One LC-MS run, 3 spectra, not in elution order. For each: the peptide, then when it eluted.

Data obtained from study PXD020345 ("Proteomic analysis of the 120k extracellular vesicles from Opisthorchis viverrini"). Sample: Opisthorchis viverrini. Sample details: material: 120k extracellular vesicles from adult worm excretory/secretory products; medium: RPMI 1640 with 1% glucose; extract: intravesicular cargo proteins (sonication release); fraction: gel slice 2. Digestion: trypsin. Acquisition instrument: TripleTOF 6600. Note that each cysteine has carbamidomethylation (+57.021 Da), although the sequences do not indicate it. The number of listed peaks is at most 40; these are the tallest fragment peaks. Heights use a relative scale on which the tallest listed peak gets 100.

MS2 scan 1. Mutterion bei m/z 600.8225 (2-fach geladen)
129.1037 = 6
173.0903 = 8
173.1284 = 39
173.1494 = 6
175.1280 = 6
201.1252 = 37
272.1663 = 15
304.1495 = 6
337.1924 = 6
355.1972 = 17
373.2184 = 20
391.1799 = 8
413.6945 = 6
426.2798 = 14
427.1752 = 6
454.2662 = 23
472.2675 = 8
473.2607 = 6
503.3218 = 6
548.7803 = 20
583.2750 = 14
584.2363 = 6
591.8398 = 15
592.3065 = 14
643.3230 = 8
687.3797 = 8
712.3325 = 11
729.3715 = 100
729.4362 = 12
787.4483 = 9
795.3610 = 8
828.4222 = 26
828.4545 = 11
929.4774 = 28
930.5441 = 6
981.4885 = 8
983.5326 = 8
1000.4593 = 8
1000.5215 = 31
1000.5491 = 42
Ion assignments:
  391.1799 y3 +EDK
  729.3715 y6 +PQL
  828.4545 y7 +V
  929.4774 y8 +T
  1000.5215 y9 +A
  201.1252 b2 +SL
  272.1663 b3 +A
  373.2184 b4 +T
  472.2675 b5 +V
  129.1037 y1-H2O
  712.3325 y6-NH3
  983.5326 y9-NH3
  548.7803 y10-NH3^2+
  355.1972 b4-H2O
  454.2662 b5-H2O
  173.1284 a2
  591.8398 parent-H2O^2+
  592.3065 parent-NH3^2+
  173.0903 int AT
  583.2750 int PQLED
Shortlist:
1. SLATVPQLEDK - 99%
RT: 22.6 min

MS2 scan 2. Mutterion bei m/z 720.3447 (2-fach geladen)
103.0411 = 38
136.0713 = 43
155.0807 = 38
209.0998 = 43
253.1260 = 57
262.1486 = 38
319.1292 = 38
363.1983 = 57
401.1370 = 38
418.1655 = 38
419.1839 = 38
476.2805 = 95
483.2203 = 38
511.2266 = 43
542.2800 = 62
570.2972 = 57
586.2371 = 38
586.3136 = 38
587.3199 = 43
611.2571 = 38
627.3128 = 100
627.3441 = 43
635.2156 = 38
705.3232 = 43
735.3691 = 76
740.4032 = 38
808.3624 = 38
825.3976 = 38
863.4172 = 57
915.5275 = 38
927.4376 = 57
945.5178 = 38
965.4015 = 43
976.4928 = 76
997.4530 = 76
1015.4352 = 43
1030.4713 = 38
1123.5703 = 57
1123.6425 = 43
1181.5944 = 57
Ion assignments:
  262.1486 y2 +DK
  363.1983 y3 +T
  476.2805 y4 +L
  735.3691 y6 +CV
  863.4172 y7 +Q
  976.4928 y8 +L
  1123.5703 y9 +F
  705.3232 b7
Shortlist:
1. DGSGFLQCVLTDK - 99%
RT: 31.2 min

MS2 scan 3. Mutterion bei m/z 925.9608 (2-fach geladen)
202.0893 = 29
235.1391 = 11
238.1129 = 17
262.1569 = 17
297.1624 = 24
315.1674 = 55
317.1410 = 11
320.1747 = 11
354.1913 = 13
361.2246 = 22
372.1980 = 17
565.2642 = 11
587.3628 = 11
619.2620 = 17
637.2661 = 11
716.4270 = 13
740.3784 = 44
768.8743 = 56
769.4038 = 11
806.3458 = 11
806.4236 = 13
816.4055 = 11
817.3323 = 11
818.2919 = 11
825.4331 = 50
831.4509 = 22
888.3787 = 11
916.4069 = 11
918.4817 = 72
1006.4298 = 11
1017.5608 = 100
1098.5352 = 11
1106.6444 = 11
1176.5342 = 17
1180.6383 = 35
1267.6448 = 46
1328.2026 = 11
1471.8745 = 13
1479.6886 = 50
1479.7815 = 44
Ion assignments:
  262.1569 y2 +SR
  361.2246 y3 +V
  716.4270 y6 +EII
  831.4509 y7 +D
  918.4817 y8 +S
  1017.5608 y9 +V
  1180.6383 y10 +Y
  1267.6448 y11 +S
  1479.6886 y13 +PD
  740.3784 y13^2+
  768.8743 y14^2+ +G
  825.4331 y15^2+ +I
  202.0893 b2 +NS
  315.1674 b3 +I
  372.1980 b4 +G
  816.4055 y15-H2O^2+
  297.1624 b3-H2O
  354.1913 b4-H2O
  817.3323 b8-NH3
  916.4069 b9-NH3
Shortlist:
1. NSIGPDSYVSDEIIVSR - 99%
RT: 27.5 min